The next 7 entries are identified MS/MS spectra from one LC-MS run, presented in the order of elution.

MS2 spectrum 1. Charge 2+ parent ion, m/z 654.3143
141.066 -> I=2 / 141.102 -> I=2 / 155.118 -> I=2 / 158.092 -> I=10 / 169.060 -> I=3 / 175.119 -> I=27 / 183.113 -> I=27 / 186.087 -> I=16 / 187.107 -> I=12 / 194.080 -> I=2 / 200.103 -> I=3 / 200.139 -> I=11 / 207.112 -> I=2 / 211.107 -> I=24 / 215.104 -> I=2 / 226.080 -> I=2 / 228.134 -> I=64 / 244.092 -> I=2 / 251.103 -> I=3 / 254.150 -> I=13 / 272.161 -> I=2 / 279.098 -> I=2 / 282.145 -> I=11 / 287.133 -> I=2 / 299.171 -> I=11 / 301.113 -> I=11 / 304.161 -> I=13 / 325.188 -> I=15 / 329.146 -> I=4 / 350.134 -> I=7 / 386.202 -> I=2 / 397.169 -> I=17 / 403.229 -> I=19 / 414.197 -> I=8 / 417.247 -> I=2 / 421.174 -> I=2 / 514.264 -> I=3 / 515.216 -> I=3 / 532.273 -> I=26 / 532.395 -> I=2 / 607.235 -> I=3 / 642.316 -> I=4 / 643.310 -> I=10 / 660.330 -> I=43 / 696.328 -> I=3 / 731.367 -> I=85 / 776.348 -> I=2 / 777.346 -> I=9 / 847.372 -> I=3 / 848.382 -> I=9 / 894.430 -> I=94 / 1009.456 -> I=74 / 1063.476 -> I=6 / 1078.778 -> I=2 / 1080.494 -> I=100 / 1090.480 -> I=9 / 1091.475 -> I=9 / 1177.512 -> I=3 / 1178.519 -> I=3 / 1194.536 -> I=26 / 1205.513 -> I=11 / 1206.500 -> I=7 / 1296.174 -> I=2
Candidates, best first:
1) LNADYAQEVER (confident)
Matched intensity: 82%
Protein: Chemotaxis protein (Bd0663, Q6MQ24)
Location: 124-134
Protein's organism: Bdellovibrio bacteriovorus
Interpreted peaks:
141.066 -> I=2 <unknown> / 141.102 -> I=2 <unknown> / 155.118 -> I=2 <unknown> / 158.092 -> I=10 <y1-NH3> / 169.060 -> I=3 <unknown> / 175.119 -> I=27 <y1> / 183.113 -> I=27 <unknown> / 186.087 -> I=16 <internal NA> / 187.107 -> I=12 <unknown> / 194.080 -> I=2 <unknown> / 200.103 -> I=3 <internal AQ> / 200.139 -> I=11 <a2> / 207.112 -> I=2 <unknown> / 211.107 -> I=24 <b2-NH3> / 215.104 -> I=2 <unknown> / 226.080 -> I=2 <unknown> / 228.134 -> I=64 <b2> / 244.092 -> I=2 <unknown> / 251.103 -> I=3 <internal DY-CO> / 254.150 -> I=13 <unknown> / 272.161 -> I=2 <unknown> / 279.098 -> I=2 <internal DY> / 282.145 -> I=11 <b3-NH3> / 287.133 -> I=2 <y2-NH3> / 299.171 -> I=11 <b3> / 301.113 -> I=11 <internal NAD> / 304.161 -> I=13 <y2> / 325.188 -> I=15 <unknown> / 329.146 -> I=4 <internal AQE> / 350.134 -> I=7 <internal ADY> / 386.202 -> I=2 <y3-NH3> / 397.169 -> I=17 <b4-NH3> / 403.229 -> I=19 <y3> / 414.197 -> I=8 <b4> / 417.247 -> I=2 <unknown> / 421.174 -> I=2 <internal ADYA> / 514.264 -> I=3 <y4-H2O> / 515.216 -> I=3 <unknown> / 532.273 -> I=26 <y4> / 532.395 -> I=2 <unknown> / 607.235 -> I=3 <unknown> / 642.316 -> I=4 <y5-H2O> / 643.310 -> I=10 <y5-NH3> / 660.330 -> I=43 <y5> / 696.328 -> I=3 <unknown> / 731.367 -> I=85 <y6> / 776.348 -> I=2 <b7> / 777.346 -> I=9 <unknown> / 847.372 -> I=3 <unknown> / 848.382 -> I=9 <unknown> / 894.430 -> I=94 <y7> / 1009.456 -> I=74 <y8> / 1063.476 -> I=6 <y9-NH3> / 1078.778 -> I=2 <unknown> / 1080.494 -> I=100 <y9> / 1090.480 -> I=9 <unknown> / 1091.475 -> I=9 <unknown> / 1177.512 -> I=3 <y10-NH3> / 1178.519 -> I=3 <y10-NH3 isotope> / 1194.536 -> I=26 <y10> / 1205.513 -> I=11 <unknown> / 1206.500 -> I=7 <unknown> / 1296.174 -> I=2 <unknown>

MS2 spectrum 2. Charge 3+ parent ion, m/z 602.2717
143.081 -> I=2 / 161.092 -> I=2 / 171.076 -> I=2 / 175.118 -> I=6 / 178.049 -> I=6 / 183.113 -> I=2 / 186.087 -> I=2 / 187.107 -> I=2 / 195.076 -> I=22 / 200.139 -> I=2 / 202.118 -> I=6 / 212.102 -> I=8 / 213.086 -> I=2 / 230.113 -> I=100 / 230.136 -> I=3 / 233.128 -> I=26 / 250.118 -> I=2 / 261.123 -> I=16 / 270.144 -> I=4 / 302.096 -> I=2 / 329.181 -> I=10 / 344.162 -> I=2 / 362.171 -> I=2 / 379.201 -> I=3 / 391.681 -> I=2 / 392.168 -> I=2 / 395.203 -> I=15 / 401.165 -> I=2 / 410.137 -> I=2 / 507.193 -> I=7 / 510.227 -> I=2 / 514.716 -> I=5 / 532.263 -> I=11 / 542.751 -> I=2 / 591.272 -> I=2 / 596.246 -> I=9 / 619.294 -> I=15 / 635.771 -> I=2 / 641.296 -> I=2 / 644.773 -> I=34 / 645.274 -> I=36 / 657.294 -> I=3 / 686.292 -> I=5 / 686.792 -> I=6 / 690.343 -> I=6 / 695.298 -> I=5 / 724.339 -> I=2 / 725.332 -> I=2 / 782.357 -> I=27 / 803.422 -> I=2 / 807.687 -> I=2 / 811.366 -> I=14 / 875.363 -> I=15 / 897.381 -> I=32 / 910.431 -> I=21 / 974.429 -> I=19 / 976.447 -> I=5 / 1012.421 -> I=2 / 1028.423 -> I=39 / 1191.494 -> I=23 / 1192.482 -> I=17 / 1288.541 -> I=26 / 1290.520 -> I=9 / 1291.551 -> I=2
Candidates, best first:
1) TQVSTPYMDYSHGYR (confident)
Matched intensity: 72%
Protein: Uncharacterized protein (B9G79_09075, A0A1Z3NDC5)
Location: 149-163
Protein's organism: Bdellovibrio bacteriovorus
Interpreted peaks:
143.081 -> I=2 <unknown> / 161.092 -> I=2 <unknown> / 171.076 -> I=2 <unknown> / 175.118 -> I=6 <y1> / 178.049 -> I=6 <unknown> / 183.113 -> I=2 <unknown> / 186.087 -> I=2 <unknown> / 187.107 -> I=2 <internal VS> / 195.076 -> I=22 <unknown> / 200.139 -> I=2 <unknown> / 202.118 -> I=6 <a2> / 212.102 -> I=8 <b2-H2O> / 213.086 -> I=2 <b2-NH3> / 230.113 -> I=100 <b2> / 230.136 -> I=3 <unknown> / 233.128 -> I=26 <internal PY-CO> / 250.118 -> I=2 <unknown> / 261.123 -> I=16 <internal PY> / 270.144 -> I=4 <unknown> / 302.096 -> I=2 <unknown> / 329.181 -> I=10 <b3> / 344.162 -> I=2 <internal TPY-H2O> / 362.171 -> I=2 <internal TPY> / 379.201 -> I=3 <unknown> / 391.681 -> I=2 <y6 2+> / 392.168 -> I=2 <unknown> / 395.203 -> I=15 <y3> / 401.165 -> I=2 <unknown> / 410.137 -> I=2 <internal YMD> / 507.193 -> I=7 <internal PYMD> / 510.227 -> I=2 <unknown> / 514.716 -> I=5 <y8 2+> / 532.263 -> I=11 <y4> / 542.751 -> I=2 <unknown> / 591.272 -> I=2 <unknown> / 596.246 -> I=9 <y9 2+> / 619.294 -> I=15 <y5> / 635.771 -> I=2 <y10-H2O 2+> / 641.296 -> I=2 <unknown> / 644.773 -> I=34 <y10 2+> / 645.274 -> I=36 <y10 2+ isotope> / 657.294 -> I=3 <unknown> / 686.292 -> I=5 <y11-H2O 2+> / 686.792 -> I=6 <y11-H2O 2+ isotope> / 690.343 -> I=6 <unknown> / 695.298 -> I=5 <y11 2+> / 724.339 -> I=2 <unknown> / 725.332 -> I=2 <unknown> / 782.357 -> I=27 <y6> / 803.422 -> I=2 <unknown> / 807.687 -> I=2 <unknown> / 811.366 -> I=14 <unknown> / 875.363 -> I=15 <unknown> / 897.381 -> I=32 <y7> / 910.431 -> I=21 <unknown> / 974.429 -> I=19 <unknown> / 976.447 -> I=5 <unknown> / 1012.421 -> I=2 <unknown> / 1028.423 -> I=39 <y8> / 1191.494 -> I=23 <y9> / 1192.482 -> I=17 <unknown> / 1288.541 -> I=26 <y10> / 1290.520 -> I=9 <unknown> / 1291.551 -> I=2 <unknown>

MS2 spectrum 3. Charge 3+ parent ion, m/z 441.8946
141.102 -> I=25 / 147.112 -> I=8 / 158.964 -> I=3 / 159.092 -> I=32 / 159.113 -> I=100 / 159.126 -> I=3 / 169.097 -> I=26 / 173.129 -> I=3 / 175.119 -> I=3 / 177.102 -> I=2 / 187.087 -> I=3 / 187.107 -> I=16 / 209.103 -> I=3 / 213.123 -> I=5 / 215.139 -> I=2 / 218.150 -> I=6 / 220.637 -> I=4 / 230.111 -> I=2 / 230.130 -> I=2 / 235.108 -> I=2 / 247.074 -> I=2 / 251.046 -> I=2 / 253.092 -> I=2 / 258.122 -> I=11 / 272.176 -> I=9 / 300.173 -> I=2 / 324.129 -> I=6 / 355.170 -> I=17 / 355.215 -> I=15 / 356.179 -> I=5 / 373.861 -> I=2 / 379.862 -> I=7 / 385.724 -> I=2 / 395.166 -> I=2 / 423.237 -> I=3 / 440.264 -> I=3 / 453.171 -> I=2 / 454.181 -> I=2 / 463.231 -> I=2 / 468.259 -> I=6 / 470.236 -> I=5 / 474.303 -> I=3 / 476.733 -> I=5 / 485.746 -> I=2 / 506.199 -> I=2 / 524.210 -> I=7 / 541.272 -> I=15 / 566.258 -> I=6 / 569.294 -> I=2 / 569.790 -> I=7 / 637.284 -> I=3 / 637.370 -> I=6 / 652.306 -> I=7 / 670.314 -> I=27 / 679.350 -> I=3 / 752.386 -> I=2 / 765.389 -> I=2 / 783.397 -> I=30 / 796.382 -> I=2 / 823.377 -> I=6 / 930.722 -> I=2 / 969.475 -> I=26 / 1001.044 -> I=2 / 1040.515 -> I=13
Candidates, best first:
1) SVPAWLEADHAK (confident)
Matched intensity: 70%
Protein: Small ribosomal subunit protein uS4A (rpsD1, Q6MJ35)
Location: 168-179
Protein's organism: Bdellovibrio bacteriovorus
Interpreted peaks:
141.102 -> I=25 <unknown> / 147.112 -> I=8 <y1> / 158.964 -> I=3 <unknown> / 159.092 -> I=32 <W immonium> / 159.113 -> I=100 <a2> / 159.126 -> I=3 <unknown> / 169.097 -> I=26 <b2-H2O> / 173.129 -> I=3 <unknown> / 175.119 -> I=3 <unknown> / 177.102 -> I=2 <unknown> / 187.087 -> I=3 <unknown> / 187.107 -> I=16 <b2> / 209.103 -> I=3 <internal HA> / 213.123 -> I=5 <unknown> / 215.139 -> I=2 <unknown> / 218.150 -> I=6 <y2> / 220.637 -> I=4 <unknown> / 230.111 -> I=2 <unknown> / 230.130 -> I=2 <internal AW-CO> / 235.108 -> I=2 <unknown> / 247.074 -> I=2 <unknown> / 251.046 -> I=2 <unknown> / 253.092 -> I=2 <internal DH> / 258.122 -> I=11 <internal AW> / 272.176 -> I=9 <internal WL-CO> / 300.173 -> I=2 <internal WL> / 324.129 -> I=6 <internal ADH> / 355.170 -> I=17 <unknown> / 355.215 -> I=15 <unknown> / 356.179 -> I=5 <unknown> / 373.861 -> I=2 <unknown> / 379.862 -> I=7 <y10 3+> / 385.724 -> I=2 <unknown> / 395.166 -> I=2 <internal ADHA> / 423.237 -> I=3 <unknown> / 440.264 -> I=3 <unknown> / 453.171 -> I=2 <internal EADH> / 454.181 -> I=2 <unknown> / 463.231 -> I=2 <unknown> / 468.259 -> I=6 <internal PAWL> / 470.236 -> I=5 <y4> / 474.303 -> I=3 <unknown> / 476.733 -> I=5 <y8-NH3 2+> / 485.746 -> I=2 <unknown> / 506.199 -> I=2 <unknown> / 524.210 -> I=7 <unknown> / 541.272 -> I=15 <b5> / 566.258 -> I=6 <unknown> / 569.294 -> I=2 <y10 2+> / 569.790 -> I=7 <unknown> / 637.284 -> I=3 <unknown> / 637.370 -> I=6 <unknown> / 652.306 -> I=7 <y6-H2O> / 670.314 -> I=27 <y6> / 679.350 -> I=3 <unknown> / 752.386 -> I=2 <unknown> / 765.389 -> I=2 <b7-H2O> / 783.397 -> I=30 <b7> / 796.382 -> I=2 <unknown> / 823.377 -> I=6 <unknown> / 930.722 -> I=2 <unknown> / 969.475 -> I=26 <b9> / 1001.044 -> I=2 <unknown> / 1040.515 -> I=13 <y9>

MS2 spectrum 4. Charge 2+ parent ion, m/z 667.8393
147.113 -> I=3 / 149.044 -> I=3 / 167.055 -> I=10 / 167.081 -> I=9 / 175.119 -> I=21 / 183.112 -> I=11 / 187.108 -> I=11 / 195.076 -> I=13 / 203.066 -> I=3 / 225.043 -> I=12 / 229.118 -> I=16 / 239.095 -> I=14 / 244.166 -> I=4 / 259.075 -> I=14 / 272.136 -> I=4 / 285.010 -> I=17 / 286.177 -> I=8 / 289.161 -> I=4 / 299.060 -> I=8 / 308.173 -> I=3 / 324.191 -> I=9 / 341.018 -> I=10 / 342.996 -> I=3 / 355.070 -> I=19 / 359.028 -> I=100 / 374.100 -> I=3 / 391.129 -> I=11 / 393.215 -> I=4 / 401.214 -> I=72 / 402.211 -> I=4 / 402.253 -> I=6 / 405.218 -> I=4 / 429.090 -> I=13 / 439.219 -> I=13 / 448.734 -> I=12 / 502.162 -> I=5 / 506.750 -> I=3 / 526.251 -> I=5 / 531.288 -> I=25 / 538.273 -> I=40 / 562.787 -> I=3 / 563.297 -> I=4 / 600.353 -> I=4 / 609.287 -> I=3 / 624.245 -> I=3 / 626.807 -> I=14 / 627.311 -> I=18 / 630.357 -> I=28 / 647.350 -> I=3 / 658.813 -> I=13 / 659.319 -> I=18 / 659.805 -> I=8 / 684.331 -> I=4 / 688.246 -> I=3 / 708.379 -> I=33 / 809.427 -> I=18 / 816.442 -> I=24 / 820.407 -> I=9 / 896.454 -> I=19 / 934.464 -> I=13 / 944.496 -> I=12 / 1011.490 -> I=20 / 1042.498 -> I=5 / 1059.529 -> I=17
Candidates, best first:
1) [-17.0265]-QVLDSTGIHPER (confident)
Matched intensity: 38%
Interpreted peaks:
147.113 -> I=3 <unknown> / 149.044 -> I=3 <unknown> / 167.055 -> I=10 <unknown> / 167.081 -> I=9 <unknown> / 175.119 -> I=21 <y1> / 183.112 -> I=11 <a2> / 187.108 -> I=11 <unknown> / 195.076 -> I=13 <unknown> / 203.066 -> I=3 <unknown> / 225.043 -> I=12 <unknown> / 229.118 -> I=16 <unknown> / 239.095 -> I=14 <unknown> / 244.166 -> I=4 <unknown> / 259.075 -> I=14 <unknown> / 272.136 -> I=4 <unknown> / 285.010 -> I=17 <unknown> / 286.177 -> I=8 <unknown> / 289.161 -> I=4 <unknown> / 299.060 -> I=8 <unknown> / 308.173 -> I=3 <internal GIH> / 324.191 -> I=9 <b3> / 341.018 -> I=10 <unknown> / 342.996 -> I=3 <unknown> / 355.070 -> I=19 <unknown> / 359.028 -> I=100 <unknown> / 374.100 -> I=3 <unknown> / 391.129 -> I=11 <unknown> / 393.215 -> I=4 <unknown> / 401.214 -> I=72 <y3> / 402.211 -> I=4 <unknown> / 402.253 -> I=6 <unknown> / 405.218 -> I=4 <y7 2+> / 429.090 -> I=13 <unknown> / 439.219 -> I=13 <b4> / 448.734 -> I=12 <y8 2+> / 502.162 -> I=5 <unknown> / 506.750 -> I=3 <unknown> / 526.251 -> I=5 <b5> / 531.288 -> I=25 <unknown> / 538.273 -> I=40 <y4> / 562.787 -> I=3 <y10 2+> / 563.297 -> I=4 <unknown> / 600.353 -> I=4 <unknown> / 609.287 -> I=3 <b6-H2O> / 624.245 -> I=3 <unknown> / 626.807 -> I=14 <unknown> / 627.311 -> I=18 <unknown> / 630.357 -> I=28 <unknown> / 647.350 -> I=3 <unknown> / 658.813 -> I=13 <unknown> / 659.319 -> I=18 <p-NH3 2+> / 659.805 -> I=8 <unknown> / 684.331 -> I=4 <unknown> / 688.246 -> I=3 <unknown> / 708.379 -> I=33 <y6> / 809.427 -> I=18 <y7> / 816.442 -> I=24 <unknown> / 820.407 -> I=9 <unknown> / 896.454 -> I=19 <y8> / 934.464 -> I=13 <b9> / 944.496 -> I=12 <unknown> / 1011.490 -> I=20 <y9> / 1042.498 -> I=5 <unknown> / 1059.529 -> I=17 <unknown>
Probable co-eluting peptide: QM[+15.9949]DQWVELNR (2+), giving y2 = 289.16; b3 = 391.13; y4 = 531.29; y5 = 630.36; y6 = 816.44; y7 = 944.50; y8 = 1059.53

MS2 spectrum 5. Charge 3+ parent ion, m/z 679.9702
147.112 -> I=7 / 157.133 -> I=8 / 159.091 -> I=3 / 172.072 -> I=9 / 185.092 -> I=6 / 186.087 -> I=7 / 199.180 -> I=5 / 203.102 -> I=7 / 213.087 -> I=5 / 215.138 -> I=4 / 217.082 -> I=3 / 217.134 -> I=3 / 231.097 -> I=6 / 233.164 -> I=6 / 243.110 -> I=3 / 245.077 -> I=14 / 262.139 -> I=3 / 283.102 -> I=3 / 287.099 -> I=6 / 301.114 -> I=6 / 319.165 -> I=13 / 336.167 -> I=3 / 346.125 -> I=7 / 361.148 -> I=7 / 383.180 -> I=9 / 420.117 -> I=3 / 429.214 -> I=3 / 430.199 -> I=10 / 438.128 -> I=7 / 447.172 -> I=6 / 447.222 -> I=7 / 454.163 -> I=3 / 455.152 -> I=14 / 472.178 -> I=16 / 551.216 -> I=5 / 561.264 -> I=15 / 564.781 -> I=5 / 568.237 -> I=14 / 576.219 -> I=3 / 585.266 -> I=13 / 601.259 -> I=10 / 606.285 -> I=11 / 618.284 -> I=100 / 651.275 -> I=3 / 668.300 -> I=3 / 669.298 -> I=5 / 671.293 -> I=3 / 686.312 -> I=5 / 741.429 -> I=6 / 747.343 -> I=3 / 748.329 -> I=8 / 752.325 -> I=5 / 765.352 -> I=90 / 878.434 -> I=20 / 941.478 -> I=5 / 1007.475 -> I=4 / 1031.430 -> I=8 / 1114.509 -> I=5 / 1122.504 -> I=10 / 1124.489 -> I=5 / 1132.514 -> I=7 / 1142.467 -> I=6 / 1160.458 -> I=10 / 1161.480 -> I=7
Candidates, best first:
1) NGDGQITTEDELFGNQGDK (confident)
Matched intensity: 80%
Protein: EF-hand domain-containing protein (B9G79_05675, A0A1Z3N6J7)
Location: 263-281
Protein's organism: Bdellovibrio bacteriovorus
Interpreted peaks:
147.112 -> I=7 <y1> / 157.133 -> I=8 <unknown> / 159.091 -> I=3 <unknown> / 172.072 -> I=9 <b2> / 185.092 -> I=6 <internal TT-H2O> / 186.087 -> I=7 <internal GQ> / 199.180 -> I=5 <unknown> / 203.102 -> I=7 <internal TT> / 213.087 -> I=5 <internal TE-H2O> / 215.138 -> I=4 <internal IT> / 217.082 -> I=3 <internal ED-CO> / 217.134 -> I=3 <unknown> / 231.097 -> I=6 <internal TE> / 233.164 -> I=6 <unknown> / 243.110 -> I=3 <internal NQ> / 245.077 -> I=14 <internal ED> / 262.139 -> I=3 <y2> / 283.102 -> I=3 <unknown> / 287.099 -> I=6 <b3> / 301.114 -> I=6 <internal DGQ> / 319.165 -> I=13 <y3> / 336.167 -> I=3 <unknown> / 346.125 -> I=7 <internal TED> / 361.148 -> I=7 <unknown> / 383.180 -> I=9 <y7 2+> / 420.117 -> I=3 <unknown> / 429.214 -> I=3 <y4-H2O> / 430.199 -> I=10 <y4-NH3> / 438.128 -> I=7 <unknown> / 447.172 -> I=6 <internal TTED> / 447.222 -> I=7 <y4> / 454.163 -> I=3 <b5-H2O> / 455.152 -> I=14 <b5-NH3> / 472.178 -> I=16 <b5> / 551.216 -> I=5 <unknown> / 561.264 -> I=15 <y5> / 564.781 -> I=5 <unknown> / 568.237 -> I=14 <b6-NH3> / 576.219 -> I=3 <unknown> / 585.266 -> I=13 <b6> / 601.259 -> I=10 <y6-NH3> / 606.285 -> I=11 <unknown> / 618.284 -> I=100 <y6> / 651.275 -> I=3 <unknown> / 668.300 -> I=3 <b7-H2O> / 669.298 -> I=5 <unknown> / 671.293 -> I=3 <unknown> / 686.312 -> I=5 <b7> / 741.429 -> I=6 <unknown> / 747.343 -> I=3 <y7-H2O> / 748.329 -> I=8 <y7-NH3> / 752.325 -> I=5 <unknown> / 765.352 -> I=90 <y7> / 878.434 -> I=20 <y8> / 941.478 -> I=5 <unknown> / 1007.475 -> I=4 <y9> / 1031.430 -> I=8 <b10> / 1114.509 -> I=5 <unknown> / 1122.504 -> I=10 <y10> / 1124.489 -> I=5 <unknown> / 1132.514 -> I=7 <unknown> / 1142.467 -> I=6 <b11-H2O> / 1160.458 -> I=10 <b11> / 1161.480 -> I=7 <unknown>

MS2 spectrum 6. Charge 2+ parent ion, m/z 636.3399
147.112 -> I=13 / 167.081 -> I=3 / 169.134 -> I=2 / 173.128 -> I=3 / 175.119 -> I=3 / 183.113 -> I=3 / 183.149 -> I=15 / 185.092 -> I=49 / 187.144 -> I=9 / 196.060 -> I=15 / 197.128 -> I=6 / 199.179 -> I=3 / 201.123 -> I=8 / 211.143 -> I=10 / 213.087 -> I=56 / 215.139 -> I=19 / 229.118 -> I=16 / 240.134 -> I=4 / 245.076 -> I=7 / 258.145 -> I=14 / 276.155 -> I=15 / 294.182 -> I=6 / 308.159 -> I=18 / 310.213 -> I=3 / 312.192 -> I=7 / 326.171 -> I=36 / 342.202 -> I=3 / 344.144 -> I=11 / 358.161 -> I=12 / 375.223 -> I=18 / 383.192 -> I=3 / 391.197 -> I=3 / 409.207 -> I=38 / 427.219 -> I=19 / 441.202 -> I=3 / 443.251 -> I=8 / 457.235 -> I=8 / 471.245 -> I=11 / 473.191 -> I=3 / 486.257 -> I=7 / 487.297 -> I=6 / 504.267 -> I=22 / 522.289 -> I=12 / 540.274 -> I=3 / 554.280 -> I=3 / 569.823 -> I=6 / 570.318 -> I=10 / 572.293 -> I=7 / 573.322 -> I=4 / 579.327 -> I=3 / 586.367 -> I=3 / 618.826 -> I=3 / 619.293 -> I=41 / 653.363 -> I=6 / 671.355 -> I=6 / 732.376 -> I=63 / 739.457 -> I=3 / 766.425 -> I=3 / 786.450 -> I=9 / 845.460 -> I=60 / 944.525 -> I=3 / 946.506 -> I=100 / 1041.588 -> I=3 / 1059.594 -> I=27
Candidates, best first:
1) DPLTLIDEVEK (confident)
Matched intensity: 87%
Protein: Peptide chain release factor 3 (prfC, A0A150WDZ9)
Location: 151-161
Protein's organism: Bdellovibrio bacteriovorus
Interpreted peaks:
147.112 -> I=13 <y1> / 167.081 -> I=3 <unknown> / 169.134 -> I=2 <unknown> / 173.128 -> I=3 <unknown> / 175.119 -> I=3 <unknown> / 183.113 -> I=3 <unknown> / 183.149 -> I=15 <internal PL-CO> / 185.092 -> I=49 <a2> / 187.144 -> I=9 <internal LT-CO> / 196.060 -> I=15 <unknown> / 197.128 -> I=6 <internal LT-H2O> / 199.179 -> I=3 <unknown> / 201.123 -> I=8 <internal ID-CO> / 211.143 -> I=10 <internal PL> / 213.087 -> I=56 <b2> / 215.139 -> I=19 <internal LT> / 229.118 -> I=16 <internal ID> / 240.134 -> I=4 <unknown> / 245.076 -> I=7 <internal DE> / 258.145 -> I=14 <y2-H2O> / 276.155 -> I=15 <y2> / 294.182 -> I=6 <internal PLT-H2O> / 308.159 -> I=18 <b3-H2O> / 310.213 -> I=3 <unknown> / 312.192 -> I=7 <internal PLT> / 326.171 -> I=36 <b3> / 342.202 -> I=3 <internal LID> / 344.144 -> I=11 <internal DEV> / 358.161 -> I=12 <internal IDE> / 375.223 -> I=18 <y3> / 383.192 -> I=3 <unknown> / 391.197 -> I=3 <unknown> / 409.207 -> I=38 <b4-H2O> / 427.219 -> I=19 <b4> / 441.202 -> I=3 <unknown> / 443.251 -> I=8 <internal TLID> / 457.235 -> I=8 <unknown> / 471.245 -> I=11 <internal LIDE> / 473.191 -> I=3 <unknown> / 486.257 -> I=7 <y4-H2O> / 487.297 -> I=6 <unknown> / 504.267 -> I=22 <y4> / 522.289 -> I=12 <b5-H2O> / 540.274 -> I=3 <unknown> / 554.280 -> I=3 <unknown> / 569.823 -> I=6 <y10-H2O 2+> / 570.318 -> I=10 <y10-NH3 2+> / 572.293 -> I=7 <unknown> / 573.322 -> I=4 <unknown> / 579.327 -> I=3 <unknown> / 586.367 -> I=3 <unknown> / 618.826 -> I=3 <unknown> / 619.293 -> I=41 <y5> / 653.363 -> I=6 <unknown> / 671.355 -> I=6 <unknown> / 732.376 -> I=63 <y6> / 739.457 -> I=3 <unknown> / 766.425 -> I=3 <unknown> / 786.450 -> I=9 <unknown> / 845.460 -> I=60 <y7> / 944.525 -> I=3 <unknown> / 946.506 -> I=100 <y8> / 1041.588 -> I=3 <y9-H2O> / 1059.594 -> I=27 <y9>

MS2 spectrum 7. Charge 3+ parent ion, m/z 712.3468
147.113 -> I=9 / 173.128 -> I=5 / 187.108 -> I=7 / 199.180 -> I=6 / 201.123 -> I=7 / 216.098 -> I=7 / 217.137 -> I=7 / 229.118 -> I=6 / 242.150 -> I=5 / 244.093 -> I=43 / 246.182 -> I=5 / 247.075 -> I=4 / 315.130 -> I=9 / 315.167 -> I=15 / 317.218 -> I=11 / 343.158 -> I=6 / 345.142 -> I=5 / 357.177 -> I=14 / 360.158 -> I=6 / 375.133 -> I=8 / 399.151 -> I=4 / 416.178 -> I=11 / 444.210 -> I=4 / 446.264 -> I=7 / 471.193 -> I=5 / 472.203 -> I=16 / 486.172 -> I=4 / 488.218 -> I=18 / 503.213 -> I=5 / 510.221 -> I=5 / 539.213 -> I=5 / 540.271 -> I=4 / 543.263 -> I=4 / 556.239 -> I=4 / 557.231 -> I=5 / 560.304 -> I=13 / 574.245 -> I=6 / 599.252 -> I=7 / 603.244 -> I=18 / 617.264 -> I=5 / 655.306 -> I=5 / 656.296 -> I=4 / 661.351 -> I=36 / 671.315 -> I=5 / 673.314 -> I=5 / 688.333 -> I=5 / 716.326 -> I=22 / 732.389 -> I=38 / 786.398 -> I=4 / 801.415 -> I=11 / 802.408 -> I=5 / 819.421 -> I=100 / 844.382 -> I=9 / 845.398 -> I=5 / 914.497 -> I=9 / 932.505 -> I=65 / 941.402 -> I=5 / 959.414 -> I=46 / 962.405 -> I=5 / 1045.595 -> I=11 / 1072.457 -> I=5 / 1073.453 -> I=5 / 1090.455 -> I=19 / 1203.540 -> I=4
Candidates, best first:
1) AGDVEMLQDMILSATNEAVK (probable)
Matched intensity: 83%
Protein: Nucleoid-associated protein B9G79_01025 (B9G79_01025, A0A1Z3N446)
Location: 65-84
Protein's organism: Bdellovibrio bacteriovorus
Interpreted peaks:
147.113 -> I=9 <y1> / 173.128 -> I=5 <internal LS-CO> / 187.108 -> I=7 <unknown> / 199.180 -> I=6 <unknown> / 201.123 -> I=7 <internal LS> / 216.098 -> I=7 <a3> / 217.137 -> I=7 <unknown> / 229.118 -> I=6 <internal VE> / 242.150 -> I=5 <internal LQ> / 244.093 -> I=43 <b3> / 246.182 -> I=5 <y2> / 247.075 -> I=4 <internal DM> / 315.130 -> I=9 <internal NEA> / 315.167 -> I=15 <a4> / 317.218 -> I=11 <y3> / 343.158 -> I=6 <b4> / 345.142 -> I=5 <internal TNE> / 357.177 -> I=14 <internal LQD> / 360.158 -> I=6 <internal VEM> / 375.133 -> I=8 <internal QDM> / 399.151 -> I=4 <unknown> / 416.178 -> I=11 <internal ATNE> / 444.210 -> I=4 <a5> / 446.264 -> I=7 <y4> / 471.193 -> I=5 <unknown> / 472.203 -> I=16 <b5> / 486.172 -> I=4 <unknown> / 488.218 -> I=18 <internal MLQD> / 503.213 -> I=5 <unknown> / 510.221 -> I=5 <unknown> / 539.213 -> I=5 <unknown> / 540.271 -> I=4 <unknown> / 543.263 -> I=4 <unknown> / 556.239 -> I=4 <unknown> / 557.231 -> I=5 <unknown> / 560.304 -> I=13 <y5> / 574.245 -> I=6 <unknown> / 599.252 -> I=7 <unknown> / 603.244 -> I=18 <b6> / 617.264 -> I=5 <unknown> / 655.306 -> I=5 <unknown> / 656.296 -> I=4 <unknown> / 661.351 -> I=36 <y6> / 671.315 -> I=5 <unknown> / 673.314 -> I=5 <unknown> / 688.333 -> I=5 <a7> / 716.326 -> I=22 <b7> / 732.389 -> I=38 <y7> / 786.398 -> I=4 <unknown> / 801.415 -> I=11 <y8-H2O> / 802.408 -> I=5 <unknown> / 819.421 -> I=100 <y8> / 844.382 -> I=9 <b8> / 845.398 -> I=5 <unknown> / 914.497 -> I=9 <y9-H2O> / 932.505 -> I=65 <y9> / 941.402 -> I=5 <b9-H2O> / 959.414 -> I=46 <b9> / 962.405 -> I=5 <unknown> / 1045.595 -> I=11 <y10> / 1072.457 -> I=5 <unknown> / 1073.453 -> I=5 <unknown> / 1090.455 -> I=19 <b10> / 1203.540 -> I=4 <b11>

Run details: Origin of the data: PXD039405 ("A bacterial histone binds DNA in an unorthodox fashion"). Recorded for this sample: organism: Bdellovibrio bacteriovorus; material: cells; extract: whole cell extract; method: Q Exactive, HCD, 120 min gradient. Digestion was done with trypsin. Which fragmentation method? HCD.